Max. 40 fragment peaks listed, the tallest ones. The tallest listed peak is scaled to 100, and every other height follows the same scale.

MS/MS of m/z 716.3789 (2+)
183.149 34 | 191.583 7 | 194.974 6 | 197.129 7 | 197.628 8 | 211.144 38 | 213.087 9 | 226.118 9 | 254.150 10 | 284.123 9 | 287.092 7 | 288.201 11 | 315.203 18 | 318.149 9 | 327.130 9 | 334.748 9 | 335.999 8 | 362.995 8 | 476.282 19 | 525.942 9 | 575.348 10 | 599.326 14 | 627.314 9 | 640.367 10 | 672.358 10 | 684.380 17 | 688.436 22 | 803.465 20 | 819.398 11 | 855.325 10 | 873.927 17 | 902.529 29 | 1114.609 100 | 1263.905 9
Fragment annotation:
476.282,y4
575.348,y5 +V
688.436,y6 +L
803.465,y7 +D
902.529,y8 +V
1114.609,y10 +PD
318.149,b3 +IGM(+15.99)
254.150,b3-CH4SO
684.380,precursor-CH4SO++
Shortlist:
1. IGM(+15.99)PDVDLVLSTR, 99%
Mods: oxidation on M3 | Molecular formula: C61H106N16O21S | Theoretical neutral mass: 1430.7439 Da | Explained intensity: 44% | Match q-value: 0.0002 | Species: Chlorobaculum tepidum | Neutral mass: 1430.743 Da

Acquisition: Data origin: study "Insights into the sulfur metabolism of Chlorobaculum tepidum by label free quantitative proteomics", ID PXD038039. The origin of the sample is Chlorobaculum tepidum TLS. Recorded for this sample: material: extracellular sulfur globules; time: 20 hours post incubation. The protein sample was treated with trypsin for digestion. Fragmentation = HCD.